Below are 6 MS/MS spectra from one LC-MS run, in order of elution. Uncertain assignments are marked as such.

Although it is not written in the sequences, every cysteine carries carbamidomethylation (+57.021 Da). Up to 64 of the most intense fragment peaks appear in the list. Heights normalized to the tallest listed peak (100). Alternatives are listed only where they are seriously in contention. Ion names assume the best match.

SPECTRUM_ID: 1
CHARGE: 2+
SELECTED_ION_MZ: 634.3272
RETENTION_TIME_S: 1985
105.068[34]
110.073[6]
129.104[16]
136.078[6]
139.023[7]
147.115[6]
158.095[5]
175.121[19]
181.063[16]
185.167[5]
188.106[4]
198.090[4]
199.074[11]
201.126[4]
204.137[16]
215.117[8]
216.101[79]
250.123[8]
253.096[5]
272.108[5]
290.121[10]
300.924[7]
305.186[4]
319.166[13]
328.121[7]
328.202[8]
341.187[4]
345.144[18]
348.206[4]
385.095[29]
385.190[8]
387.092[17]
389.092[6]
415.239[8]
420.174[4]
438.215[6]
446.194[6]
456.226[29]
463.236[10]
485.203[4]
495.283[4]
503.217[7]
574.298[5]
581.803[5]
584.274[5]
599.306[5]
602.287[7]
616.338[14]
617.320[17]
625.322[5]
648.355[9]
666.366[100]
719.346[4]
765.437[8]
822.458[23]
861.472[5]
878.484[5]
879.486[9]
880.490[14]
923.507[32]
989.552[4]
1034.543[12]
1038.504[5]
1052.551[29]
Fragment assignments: Imm-H 110.07; y1-H2O 129.10; y1 147.12; a2 188.11; b2-H2O 198.09; b2-NH3 199.07; y2 204.14; b2 216.10; int. HD 253.10; y3 319.17; b3-NH3 328.12; b3 345.14; int. PIH 348.21; y4-H2O 438.22; b4 446.19; y4 456.23; int. PIHD 463.24; b5-H2O 485.20; b5 503.22; y11-H2O++ 581.80; b6-H2O 584.27; b6 602.29; parent-H2O++ 625.32; y6-H2O 648.36; y6 666.37; y7 765.44; y8 822.46; y9 923.51; y10-H2O 1034.54; y10 1052.55
Candidate peptides:
1. SQETGVPIHDGK - 99%
Modified residues: none
Share of listed intensity explained: 61%
Source protein: Metal ABC transporter substrate-binding protein (BTBSAS_40079, A0A1D2LM45)
Species: Brochothrix thermosphacta

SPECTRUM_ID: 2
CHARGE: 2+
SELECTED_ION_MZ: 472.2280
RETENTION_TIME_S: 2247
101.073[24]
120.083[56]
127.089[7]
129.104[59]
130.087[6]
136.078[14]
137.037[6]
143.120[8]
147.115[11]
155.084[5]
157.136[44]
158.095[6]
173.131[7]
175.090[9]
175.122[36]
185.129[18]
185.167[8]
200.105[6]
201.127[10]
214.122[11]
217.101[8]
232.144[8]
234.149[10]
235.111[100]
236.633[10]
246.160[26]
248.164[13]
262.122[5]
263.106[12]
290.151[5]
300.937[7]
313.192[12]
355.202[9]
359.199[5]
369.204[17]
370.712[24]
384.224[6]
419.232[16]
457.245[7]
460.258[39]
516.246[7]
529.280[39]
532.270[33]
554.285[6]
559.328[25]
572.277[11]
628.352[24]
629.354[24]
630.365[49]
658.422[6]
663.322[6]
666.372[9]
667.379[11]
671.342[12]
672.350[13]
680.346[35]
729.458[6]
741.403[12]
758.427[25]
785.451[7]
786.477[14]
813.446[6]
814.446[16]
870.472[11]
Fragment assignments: Imm-Q 101.07; Imm-F 120.08; y1-H2O 129.10; y1-NH3 130.09; y1 147.12; y2 234.15; a2 235.11; b2 263.11; y4 419.23; y5-NH3 516.25; y6-NH3 663.32; y6 680.35
Candidate peptides:
1. DFFNGQSK via the M+1 peak - 55%

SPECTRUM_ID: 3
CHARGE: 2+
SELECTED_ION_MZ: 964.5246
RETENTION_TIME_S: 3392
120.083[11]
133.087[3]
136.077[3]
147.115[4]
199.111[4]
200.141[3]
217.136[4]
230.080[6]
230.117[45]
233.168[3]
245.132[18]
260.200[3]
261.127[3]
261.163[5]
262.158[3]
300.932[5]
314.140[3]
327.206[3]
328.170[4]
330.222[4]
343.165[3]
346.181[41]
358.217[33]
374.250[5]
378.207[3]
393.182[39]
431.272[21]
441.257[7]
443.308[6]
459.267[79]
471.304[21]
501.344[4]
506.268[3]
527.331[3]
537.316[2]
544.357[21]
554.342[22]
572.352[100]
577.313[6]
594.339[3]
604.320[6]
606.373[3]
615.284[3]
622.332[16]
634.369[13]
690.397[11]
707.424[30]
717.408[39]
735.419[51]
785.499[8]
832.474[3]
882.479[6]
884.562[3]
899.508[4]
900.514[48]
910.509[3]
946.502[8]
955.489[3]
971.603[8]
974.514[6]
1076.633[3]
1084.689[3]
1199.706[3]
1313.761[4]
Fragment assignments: y1 147.12; b2 230.08; y2 260.20; b3 343.17; y4 501.34; b6 615.28; y7 785.50; y8 884.56; y9 971.60; y10 1084.69; y11 1199.71; y12 1313.76
Candidate peptides:
1. NN(deam)LSNANDLSVGQVLQLK - 85%
2. N(deam)NLSNANDLSVGQVLQLK - 5%
Too few site-determining ions to place the modification firmly.
Modified residues: deamidation on N2
Share of listed intensity explained: 6%

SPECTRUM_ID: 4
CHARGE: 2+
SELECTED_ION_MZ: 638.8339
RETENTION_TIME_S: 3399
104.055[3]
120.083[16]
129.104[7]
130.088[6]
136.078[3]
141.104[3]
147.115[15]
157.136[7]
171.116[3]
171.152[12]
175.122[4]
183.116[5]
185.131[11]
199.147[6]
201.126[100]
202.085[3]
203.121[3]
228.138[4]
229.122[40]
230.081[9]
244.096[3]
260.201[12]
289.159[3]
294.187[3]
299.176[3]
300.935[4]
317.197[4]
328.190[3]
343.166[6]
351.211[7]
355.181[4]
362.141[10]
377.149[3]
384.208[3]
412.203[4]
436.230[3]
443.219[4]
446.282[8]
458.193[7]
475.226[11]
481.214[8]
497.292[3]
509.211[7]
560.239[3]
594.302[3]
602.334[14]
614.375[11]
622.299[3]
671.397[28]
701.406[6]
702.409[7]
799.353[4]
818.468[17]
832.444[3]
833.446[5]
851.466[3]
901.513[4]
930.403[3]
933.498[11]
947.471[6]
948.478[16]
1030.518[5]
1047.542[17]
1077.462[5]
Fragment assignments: Imm-F 120.08; y1-H2O 129.10; y1-NH3 130.09; y1 147.12; a2 201.13; int. ND-CO 202.09; int. LN 228.14; b2 229.12; int. ND 230.08; y2 260.20; y5-NH3++ 299.18; b3 343.17; int. PAW 355.18; int. NDF 377.15; int. GPAW 412.20; y3 446.28; b4 458.19; y5 614.38; y6 671.40; y7 818.47; y8 933.50; y9-NH3 1030.52; y9 1047.54
Candidate peptides:
1. DLNDFGPAWIK via the M+1 peak - 99%
Modified residues: none
Share of listed intensity explained: 60%
Source protein: Phage major capsid protein (CNY62_02465, A0A291BVU1)
Species: Brochothrix thermosphacta

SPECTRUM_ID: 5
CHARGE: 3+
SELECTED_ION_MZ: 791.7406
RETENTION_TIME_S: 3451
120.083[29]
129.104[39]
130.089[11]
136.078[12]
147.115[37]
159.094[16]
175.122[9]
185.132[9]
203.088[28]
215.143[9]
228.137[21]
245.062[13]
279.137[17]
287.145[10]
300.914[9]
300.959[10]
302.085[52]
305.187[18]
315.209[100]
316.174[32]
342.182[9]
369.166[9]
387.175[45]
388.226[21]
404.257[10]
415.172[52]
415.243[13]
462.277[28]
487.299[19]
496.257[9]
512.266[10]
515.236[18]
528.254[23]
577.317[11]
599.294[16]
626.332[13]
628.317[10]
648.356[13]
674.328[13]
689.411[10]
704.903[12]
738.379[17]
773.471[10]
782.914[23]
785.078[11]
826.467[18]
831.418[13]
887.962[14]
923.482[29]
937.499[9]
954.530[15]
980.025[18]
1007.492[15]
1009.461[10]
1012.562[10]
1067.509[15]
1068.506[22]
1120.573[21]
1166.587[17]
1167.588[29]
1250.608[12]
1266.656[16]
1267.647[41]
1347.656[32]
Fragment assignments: y1-H2O 129.10; y1-NH3 130.09; Imm-Y 136.08; y1 147.12; Imm-W 159.09; b2 245.06; b3 302.09; a4 387.18; b4 415.17; b5 528.25; b6 599.29; b12++ 626.33; y12++ 674.33; y13++ 738.38; y14++ 831.42; y15++ 887.96; y16++ 923.48; y17++ 980.03; y8 1009.46; y11 1250.61; y12 1347.66
Candidate peptides:
1. M(ox)N(-nh3)GILALWKPAGITSHDCVYK - 75%

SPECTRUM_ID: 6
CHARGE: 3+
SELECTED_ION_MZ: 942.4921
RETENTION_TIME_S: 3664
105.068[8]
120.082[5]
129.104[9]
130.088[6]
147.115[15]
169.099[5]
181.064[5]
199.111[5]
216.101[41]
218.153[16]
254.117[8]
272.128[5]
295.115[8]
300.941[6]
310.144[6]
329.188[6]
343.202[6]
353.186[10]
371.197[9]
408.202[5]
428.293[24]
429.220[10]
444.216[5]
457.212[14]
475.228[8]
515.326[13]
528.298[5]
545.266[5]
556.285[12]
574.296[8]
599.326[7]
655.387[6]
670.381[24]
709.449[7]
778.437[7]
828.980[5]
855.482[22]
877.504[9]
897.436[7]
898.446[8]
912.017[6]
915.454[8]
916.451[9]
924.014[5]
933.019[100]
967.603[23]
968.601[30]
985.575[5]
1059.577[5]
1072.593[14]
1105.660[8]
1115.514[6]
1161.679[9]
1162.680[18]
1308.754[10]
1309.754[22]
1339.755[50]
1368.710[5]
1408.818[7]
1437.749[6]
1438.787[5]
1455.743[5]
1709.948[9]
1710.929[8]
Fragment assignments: Imm-F 120.08; y1-H2O 129.10; y1-NH3 130.09; y1 147.12; b2 216.10; int. PSS-H2O 254.12; int. PSS 272.13; b3 329.19; int. PSSV 371.20; int. FM(ox)L 408.20; b4 444.22; b5 545.27; y13++ 670.38; y7 709.45; y17++ 855.48; y18++ 912.02; y10 1072.59; b9 1115.51; y13 1339.76; y17 1709.95
Candidate peptides:
1. SQLDTYFM(ox)LPSSVPAVSFEHAGAILK via the M+1 peak - 90%
Modified residues: oxidation on M8
Share of listed intensity explained: 34%

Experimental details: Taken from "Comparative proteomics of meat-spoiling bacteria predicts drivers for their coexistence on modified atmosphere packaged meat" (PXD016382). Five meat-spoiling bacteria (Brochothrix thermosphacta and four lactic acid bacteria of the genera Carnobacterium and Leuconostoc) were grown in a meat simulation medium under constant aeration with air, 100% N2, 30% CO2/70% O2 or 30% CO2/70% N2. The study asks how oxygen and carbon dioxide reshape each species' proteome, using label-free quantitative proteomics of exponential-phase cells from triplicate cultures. Experimental condition: material: bacterial cells; medium: meat simulation medium; time: exponential growth phase. Digestion of the proteins employed trypsin. How were the spectra acquired? On Q Exactive HF-X, using HCD.